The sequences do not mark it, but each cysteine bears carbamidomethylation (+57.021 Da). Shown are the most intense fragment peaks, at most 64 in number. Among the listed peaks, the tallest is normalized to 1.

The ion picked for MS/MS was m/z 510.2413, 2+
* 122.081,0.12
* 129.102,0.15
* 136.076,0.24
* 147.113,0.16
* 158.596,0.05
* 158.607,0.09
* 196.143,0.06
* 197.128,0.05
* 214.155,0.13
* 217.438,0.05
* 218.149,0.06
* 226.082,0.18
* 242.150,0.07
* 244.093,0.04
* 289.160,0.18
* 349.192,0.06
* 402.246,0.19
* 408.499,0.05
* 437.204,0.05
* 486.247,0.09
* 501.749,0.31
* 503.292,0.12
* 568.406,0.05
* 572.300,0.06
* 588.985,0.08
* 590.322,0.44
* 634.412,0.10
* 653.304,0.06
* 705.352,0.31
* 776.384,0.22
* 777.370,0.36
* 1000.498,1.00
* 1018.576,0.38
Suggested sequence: ENADSTLNR
Posterior probability: 99%
Mass error: +0.1 ppm
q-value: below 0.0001
Protein's organism: Escherichia coli
Neutral mass: 1018.468 Da
Residues the ladder does not order: E1-N2, N8-R9
Matched peaks: 226.082 b2-18, 244.093 b2, 289.160 y2, 402.246 y3, 437.204 y8-17^2, 503.292 y4, 590.322 y5, 705.352 y6, 776.384 y7

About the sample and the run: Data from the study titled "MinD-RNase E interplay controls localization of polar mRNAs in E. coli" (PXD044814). The sample was obtained from Escherichia coli. The sample: strain: chi1488 (minicell-producing); material: minicells (cell poles); extract: anti-GFP pull-down of MS2-GFP-bound RNA, on-bead tryptic digest. Enzymatic digestion was performed using trypsin. The instrument used was Q Exactive Plus. These are deconvoluted peaks, so an ion of higher charge, the precursor included, can appear at its 1+ m/z.